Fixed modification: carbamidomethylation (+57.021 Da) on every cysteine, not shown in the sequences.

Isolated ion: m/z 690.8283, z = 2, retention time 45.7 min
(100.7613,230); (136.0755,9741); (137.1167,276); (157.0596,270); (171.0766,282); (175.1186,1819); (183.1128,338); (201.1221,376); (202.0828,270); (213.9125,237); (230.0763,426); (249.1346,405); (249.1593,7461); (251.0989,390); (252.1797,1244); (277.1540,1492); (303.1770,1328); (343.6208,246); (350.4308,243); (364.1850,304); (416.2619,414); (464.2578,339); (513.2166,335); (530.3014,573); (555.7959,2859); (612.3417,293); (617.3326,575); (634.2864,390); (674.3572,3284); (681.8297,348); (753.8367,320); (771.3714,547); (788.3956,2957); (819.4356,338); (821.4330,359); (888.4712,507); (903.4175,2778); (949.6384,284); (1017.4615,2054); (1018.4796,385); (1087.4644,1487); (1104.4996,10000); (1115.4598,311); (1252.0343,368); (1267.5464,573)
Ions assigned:
175.1186 y1
303.1770 y2
416.2619 y3
530.3014 y4
617.3326 y5
674.3572 y6
788.3956 y7
903.4175 y8
1017.4615 y9
1104.4996 y10
1267.5464 y11
634.2864 y11^2
277.1540 b2
364.1850 b3
771.3714 y7-17
1087.4644 y10-17
249.1593 a2
681.8297 p-18^2
202.0828 SN internal
230.0763 ND internal
136.0755 Y immonium
Peptide: LYSNDNGSNLQR (confident)
Elemental formula: C56H89N19O22
Precursor mass error: -0.7 ppm
Matched intensity: 81%
Protein match: Serum response factor-binding protein 1 (SRFBP1, Q8NEF9)
Residues: 149-160
Taxon: Homo sapiens
Measured neutral mass: 1379.642 Da
Order taken from the database: none

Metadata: Organism(s): Homo sapiens. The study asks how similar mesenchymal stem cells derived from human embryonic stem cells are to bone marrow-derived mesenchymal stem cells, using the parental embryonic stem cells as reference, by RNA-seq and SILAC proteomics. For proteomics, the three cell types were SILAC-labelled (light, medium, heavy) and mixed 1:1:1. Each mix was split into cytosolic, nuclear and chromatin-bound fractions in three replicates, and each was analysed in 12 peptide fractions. Sample conditions: material: cultured cells; method: SILAC triplex (light, medium, heavy), Q Exactive HCD DDA; mixed cell types: embryonic stem cells, embryonic stem cell-derived MSC, bone marrow-derived MSC; extract: chromatin-bound protein fraction; fraction: 5. The experiment used HCD for fragmentation.